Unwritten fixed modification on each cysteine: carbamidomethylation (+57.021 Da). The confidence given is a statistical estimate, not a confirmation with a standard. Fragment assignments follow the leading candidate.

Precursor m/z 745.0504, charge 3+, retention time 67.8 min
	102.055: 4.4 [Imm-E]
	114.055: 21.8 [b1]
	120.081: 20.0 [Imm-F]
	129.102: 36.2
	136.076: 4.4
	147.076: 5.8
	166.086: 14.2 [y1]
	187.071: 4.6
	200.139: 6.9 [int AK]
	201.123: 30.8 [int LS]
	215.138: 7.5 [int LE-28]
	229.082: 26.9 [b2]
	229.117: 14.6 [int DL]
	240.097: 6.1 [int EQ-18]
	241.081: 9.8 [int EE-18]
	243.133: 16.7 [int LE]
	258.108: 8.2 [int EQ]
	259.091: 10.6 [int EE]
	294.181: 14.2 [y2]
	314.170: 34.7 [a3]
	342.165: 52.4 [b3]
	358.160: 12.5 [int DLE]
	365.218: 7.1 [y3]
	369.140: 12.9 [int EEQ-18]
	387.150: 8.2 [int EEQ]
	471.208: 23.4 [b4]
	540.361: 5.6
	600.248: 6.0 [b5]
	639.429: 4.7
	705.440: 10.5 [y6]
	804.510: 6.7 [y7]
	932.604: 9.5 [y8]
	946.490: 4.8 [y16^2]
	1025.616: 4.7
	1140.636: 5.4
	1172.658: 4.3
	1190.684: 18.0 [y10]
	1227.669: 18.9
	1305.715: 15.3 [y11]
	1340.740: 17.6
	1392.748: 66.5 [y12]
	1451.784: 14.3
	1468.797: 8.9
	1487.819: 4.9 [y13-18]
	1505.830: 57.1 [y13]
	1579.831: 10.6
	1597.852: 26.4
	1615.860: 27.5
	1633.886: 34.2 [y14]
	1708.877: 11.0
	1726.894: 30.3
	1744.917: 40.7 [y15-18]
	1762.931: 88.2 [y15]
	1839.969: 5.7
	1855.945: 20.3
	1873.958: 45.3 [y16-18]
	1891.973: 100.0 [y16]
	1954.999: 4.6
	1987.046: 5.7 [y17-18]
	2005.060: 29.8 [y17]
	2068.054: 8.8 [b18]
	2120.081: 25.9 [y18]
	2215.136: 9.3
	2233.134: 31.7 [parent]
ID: [Acetyl]-ADLEEQLSDEEKVRIAAKF, firm
Molecular formula: C97H157N25O35
Precursor mass error: +0.9 ppm
Explained intensity: 78%
Backbone bonds with an ion: 15 of 18
Protein match: F-actin-capping protein subunit alpha-2 (Capza2, P47754)
Residues: 2-20
Measured neutral mass: 2232.129 Da

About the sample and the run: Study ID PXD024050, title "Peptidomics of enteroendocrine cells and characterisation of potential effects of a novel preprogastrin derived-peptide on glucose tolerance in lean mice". In terms of species, the sample is from Mus musculus. The peptides went into the measurement without being digested by a protease. The data come from Q Exactive.